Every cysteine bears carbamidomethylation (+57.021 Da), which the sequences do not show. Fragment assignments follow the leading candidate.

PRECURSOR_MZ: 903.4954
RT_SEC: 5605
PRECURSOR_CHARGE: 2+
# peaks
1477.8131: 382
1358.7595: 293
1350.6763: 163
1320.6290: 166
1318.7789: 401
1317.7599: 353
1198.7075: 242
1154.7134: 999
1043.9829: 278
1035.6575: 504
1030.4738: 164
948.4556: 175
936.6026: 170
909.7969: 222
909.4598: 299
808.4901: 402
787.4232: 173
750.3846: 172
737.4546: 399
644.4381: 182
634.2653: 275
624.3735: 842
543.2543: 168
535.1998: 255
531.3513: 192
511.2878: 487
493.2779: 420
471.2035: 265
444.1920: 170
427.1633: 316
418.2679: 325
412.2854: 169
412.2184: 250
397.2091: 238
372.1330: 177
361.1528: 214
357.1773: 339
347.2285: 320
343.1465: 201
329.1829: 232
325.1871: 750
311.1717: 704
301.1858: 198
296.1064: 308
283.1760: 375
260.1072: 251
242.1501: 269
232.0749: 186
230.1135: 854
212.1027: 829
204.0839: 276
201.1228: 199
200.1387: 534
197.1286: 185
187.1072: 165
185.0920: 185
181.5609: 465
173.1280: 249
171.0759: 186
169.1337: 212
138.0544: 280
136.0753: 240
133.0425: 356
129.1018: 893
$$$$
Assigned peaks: 133.0425 -> Imm-C(cam), 136.0753 -> Imm-Y, 201.1228 -> y2-H2O, 212.1027 -> b3-H2O, 230.1135 -> b3, 301.1858 -> a4, 311.1717 -> b4-H2O, 325.1871 -> int PVQ, 329.1829 -> b4, 343.1465 -> int TVC-H2O, 347.2285 -> y3, 361.1528 -> int TVC, 412.2184 -> int PVQS, 418.2679 -> y4, 471.2035 -> b5-H2O, 511.2878 -> int PVQSV, 531.3513 -> y5, 624.3735 -> int PVQSVI, 634.2653 -> b6-H2O, 644.4381 -> y6, 1154.7134 -> y11, 1317.7599 -> y12, 1477.8131 -> y13
Proposed peptide: GATVCYPVQSVIIAKVT [99%]
PTMs: only the fixed ones | Calculated mass: 1804.9757 Da | Precursor error: +0.3 ppm | Matched intensity: 46% | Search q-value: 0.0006 | Protein match: MICOS complex subunit MIC27 (APOOL, Q6UXV4) | Protein positions: 148-164 | Protein's organism: Homo sapiens | Neutral mass: 1804.976 Da | Specificity: one end was not made by the enzyme | Order not shown by the fragments: G1-T3, P7-V11, K15-T17

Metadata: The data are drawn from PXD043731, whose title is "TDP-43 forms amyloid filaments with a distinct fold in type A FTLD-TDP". The sample derives from Homo sapiens. The study determines cryo-EM structures of assembled TDP-43 filaments from prefrontal cortex of individuals with type A FTLD-TDP. Mass spectrometry of the sarkosyl-insoluble, pronase-treated filament fraction was used to identify post-translational modifications of assembled TDP-43. The two runs are STAGE-tip fractions of chymotryptic digests; there is no control group. Proteins were digested with chymotrypsin. Instrument used: Orbitrap Eclipse. Fragmentation used: HCD.